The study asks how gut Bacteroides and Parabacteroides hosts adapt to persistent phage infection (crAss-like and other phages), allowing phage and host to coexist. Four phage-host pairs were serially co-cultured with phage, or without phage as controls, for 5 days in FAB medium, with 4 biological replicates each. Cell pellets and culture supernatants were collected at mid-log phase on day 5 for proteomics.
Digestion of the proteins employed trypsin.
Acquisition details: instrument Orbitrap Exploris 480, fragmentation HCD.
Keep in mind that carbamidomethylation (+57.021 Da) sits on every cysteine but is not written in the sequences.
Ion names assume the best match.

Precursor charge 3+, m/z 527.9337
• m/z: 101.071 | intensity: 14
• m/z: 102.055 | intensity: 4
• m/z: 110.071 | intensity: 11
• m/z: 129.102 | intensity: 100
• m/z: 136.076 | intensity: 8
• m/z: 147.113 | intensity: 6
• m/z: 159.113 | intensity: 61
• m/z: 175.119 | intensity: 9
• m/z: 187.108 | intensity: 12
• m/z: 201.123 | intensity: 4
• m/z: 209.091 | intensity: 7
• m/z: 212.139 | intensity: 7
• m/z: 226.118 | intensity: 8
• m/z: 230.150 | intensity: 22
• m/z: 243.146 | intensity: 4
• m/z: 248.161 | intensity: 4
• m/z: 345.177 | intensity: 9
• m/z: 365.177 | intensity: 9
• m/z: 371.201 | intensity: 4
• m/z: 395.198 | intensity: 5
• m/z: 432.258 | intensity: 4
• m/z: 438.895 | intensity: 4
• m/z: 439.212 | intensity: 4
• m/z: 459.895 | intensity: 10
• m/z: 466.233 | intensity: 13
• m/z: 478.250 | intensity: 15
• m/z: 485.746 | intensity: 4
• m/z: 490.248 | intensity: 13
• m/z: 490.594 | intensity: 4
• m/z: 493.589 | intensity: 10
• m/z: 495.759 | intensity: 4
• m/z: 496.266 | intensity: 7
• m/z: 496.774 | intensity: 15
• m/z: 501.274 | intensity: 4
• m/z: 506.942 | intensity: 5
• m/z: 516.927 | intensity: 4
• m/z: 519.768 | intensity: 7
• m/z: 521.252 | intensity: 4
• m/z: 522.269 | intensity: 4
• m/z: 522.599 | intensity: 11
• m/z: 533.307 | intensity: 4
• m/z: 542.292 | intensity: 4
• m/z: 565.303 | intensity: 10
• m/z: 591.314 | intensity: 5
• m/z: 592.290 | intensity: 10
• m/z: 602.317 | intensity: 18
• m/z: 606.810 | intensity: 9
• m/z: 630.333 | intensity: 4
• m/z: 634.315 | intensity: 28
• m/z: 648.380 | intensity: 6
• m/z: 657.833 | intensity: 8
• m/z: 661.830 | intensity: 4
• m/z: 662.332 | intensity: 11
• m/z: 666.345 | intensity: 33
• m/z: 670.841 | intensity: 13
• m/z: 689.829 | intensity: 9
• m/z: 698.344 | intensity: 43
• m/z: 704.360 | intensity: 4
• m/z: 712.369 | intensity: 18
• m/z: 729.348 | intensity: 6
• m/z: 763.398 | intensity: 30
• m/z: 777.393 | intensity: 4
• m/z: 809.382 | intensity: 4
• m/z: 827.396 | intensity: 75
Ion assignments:
* 175.119 = y1 +R
* 432.258 = y4 +SAV
* 533.307 = y5 +T
* 777.393 = y7 +PM[Oxidation]
* 634.315 = y11++
* 698.344 = y12++ +Q
* 187.108 = b2 +SV
* 662.332 = y6-H2O
* 602.317 = y11-CH4SO++
* 666.345 = y12-CH4SO++
* 689.829 = y12-NH3++
* 159.113 = a2
* 101.071 = Q immonium
* 136.076 = Y immonium
Peptide: SVQGNRYPM[Oxidation]TSAVR
Confidence: 90%
Mods: oxidation on M9
Formula: C65H108N22O22S
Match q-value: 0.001
Residues whose order the peaks leave open: S1-V2, G4-Y7, P8-M9, S11-V13
Looks chimeric with: TKDFVAM[Oxidation]TK/2 at m/z 528.77, with y1 147.113, b2 230.150, y2 248.161, b3 345.177, y3 395.198, y4 466.233, y5 565.303, b5 591.314, y6 712.369, b7 809.382, y7 827.396